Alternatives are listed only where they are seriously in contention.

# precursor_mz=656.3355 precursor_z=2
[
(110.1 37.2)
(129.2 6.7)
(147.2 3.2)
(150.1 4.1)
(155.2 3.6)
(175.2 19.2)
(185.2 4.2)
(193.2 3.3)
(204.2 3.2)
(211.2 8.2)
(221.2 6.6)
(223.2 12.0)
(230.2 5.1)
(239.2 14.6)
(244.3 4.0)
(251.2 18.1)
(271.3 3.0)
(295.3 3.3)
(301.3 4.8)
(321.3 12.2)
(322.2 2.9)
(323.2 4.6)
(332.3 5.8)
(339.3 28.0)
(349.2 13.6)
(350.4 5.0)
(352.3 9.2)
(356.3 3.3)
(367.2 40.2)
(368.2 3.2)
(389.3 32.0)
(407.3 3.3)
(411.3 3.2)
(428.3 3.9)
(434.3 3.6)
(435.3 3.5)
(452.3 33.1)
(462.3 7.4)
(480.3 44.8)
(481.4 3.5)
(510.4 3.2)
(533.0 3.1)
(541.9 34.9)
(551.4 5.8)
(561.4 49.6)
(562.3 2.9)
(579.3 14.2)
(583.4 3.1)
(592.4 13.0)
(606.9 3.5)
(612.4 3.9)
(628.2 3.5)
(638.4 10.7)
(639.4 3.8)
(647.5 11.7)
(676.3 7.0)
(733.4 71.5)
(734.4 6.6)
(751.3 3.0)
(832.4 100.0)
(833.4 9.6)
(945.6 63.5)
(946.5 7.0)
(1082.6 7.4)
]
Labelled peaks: y8 = 832.4 | y7 = 733.4 | y9 = 945.6 | y5 = 561.4 | b5 = 480.3 | b4 = 367.2 | imm. H = 110.1 | y10++ = 541.9 | a5 = 452.3 | y3 = 389.3 | y1 = 175.2 | b6 = 579.3 | b4-H2O = 349.2 | y11++ = 592.4 | parent-H2O++ = 647.5 | y8 M+1 = 833.4 | y10 = 1082.6 | b5-H2O = 462.3 | y6 = 676.3 | y9 M+1 = 946.5 | b2 = 129.2 | y7 M+1 = 734.4 | a6 = 551.4 | b3 = 230.2 | b5 M+1 = 481.4 | b4 M+1 = 368.2 | b8 = 751.3 | y5 M+1 = 562.3
Plausible peptides: {"GATHLVGDGDTIR": "firm"}
PTMs: none
Share of listed intensity explained: 75%
Bonds covered: 9 of 12
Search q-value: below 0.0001
Observed mass: 1310.656 Da
Order taken from the database: G1-A2, G9-D10, T11-I12

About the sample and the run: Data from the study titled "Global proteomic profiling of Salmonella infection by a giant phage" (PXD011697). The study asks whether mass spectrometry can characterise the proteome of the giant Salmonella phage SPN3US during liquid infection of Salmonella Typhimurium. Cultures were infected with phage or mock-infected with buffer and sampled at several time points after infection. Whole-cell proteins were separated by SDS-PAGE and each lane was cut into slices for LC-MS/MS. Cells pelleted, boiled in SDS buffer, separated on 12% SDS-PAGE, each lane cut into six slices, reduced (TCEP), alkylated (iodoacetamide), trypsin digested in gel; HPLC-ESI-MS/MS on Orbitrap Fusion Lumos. Experimental condition: organism: Salmonella enterica serovar Typhimurium; material: cells; medium: M9CA medium with glucose. The digesting enzyme was trypsin. Instrument: Orbitrap Fusion Lumos. Fragments were measured at unit resolution, so match them within 0.5 m/z.